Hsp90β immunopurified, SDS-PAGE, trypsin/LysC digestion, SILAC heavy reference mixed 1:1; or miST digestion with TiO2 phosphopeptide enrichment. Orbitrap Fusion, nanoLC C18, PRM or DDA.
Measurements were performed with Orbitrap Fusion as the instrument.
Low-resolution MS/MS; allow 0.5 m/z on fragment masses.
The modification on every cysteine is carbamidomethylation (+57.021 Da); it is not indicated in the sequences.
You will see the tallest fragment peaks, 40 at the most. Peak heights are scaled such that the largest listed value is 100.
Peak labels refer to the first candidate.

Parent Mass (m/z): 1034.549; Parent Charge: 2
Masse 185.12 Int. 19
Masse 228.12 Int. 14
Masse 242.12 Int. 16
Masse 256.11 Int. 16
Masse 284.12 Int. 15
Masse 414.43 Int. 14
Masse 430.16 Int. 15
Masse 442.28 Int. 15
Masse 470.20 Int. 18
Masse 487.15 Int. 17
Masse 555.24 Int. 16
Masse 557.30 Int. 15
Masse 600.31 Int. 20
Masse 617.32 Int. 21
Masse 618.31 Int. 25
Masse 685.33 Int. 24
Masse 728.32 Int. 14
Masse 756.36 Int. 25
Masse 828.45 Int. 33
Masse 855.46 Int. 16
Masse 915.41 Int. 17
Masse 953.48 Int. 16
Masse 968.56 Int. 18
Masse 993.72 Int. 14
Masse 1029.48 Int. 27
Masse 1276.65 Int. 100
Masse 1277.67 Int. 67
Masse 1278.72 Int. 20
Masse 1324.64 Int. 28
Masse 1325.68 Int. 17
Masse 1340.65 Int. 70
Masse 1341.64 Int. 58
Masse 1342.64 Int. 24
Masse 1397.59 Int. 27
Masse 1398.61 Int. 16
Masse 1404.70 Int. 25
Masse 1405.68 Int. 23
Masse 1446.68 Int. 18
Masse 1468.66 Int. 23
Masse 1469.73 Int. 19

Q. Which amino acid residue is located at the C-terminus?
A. It is arginine (R).

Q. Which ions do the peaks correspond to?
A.
185.12  y1
256.11  y2
284.12  b3-H2O
470.20  b5-NH3
487.15  b5
557.30  y5
600.31  b6
685.33  y7
728.32  b7
756.36  y8
855.46  y9
953.48  b9
968.56  y10
1340.65  y13
1341.64  y13 iso1
1468.66  y14
1469.73  y14 iso1

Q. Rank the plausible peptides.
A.
  VAMANIQPQM(ox)LVAGATSIAR(+10) (confidence 99%)

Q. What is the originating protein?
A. Vinculin (VCL, P18206), residues 739 to 758.

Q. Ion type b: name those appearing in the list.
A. b5, b6, b7 and b9.

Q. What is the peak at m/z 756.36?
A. The signal at m/z 756.36 corresponds to y8, namely the last 8 residues (AGATSIAR), charge 1+.

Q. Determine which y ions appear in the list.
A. y1, y2, y5, y7, y8, y9, y10, y13 and y14.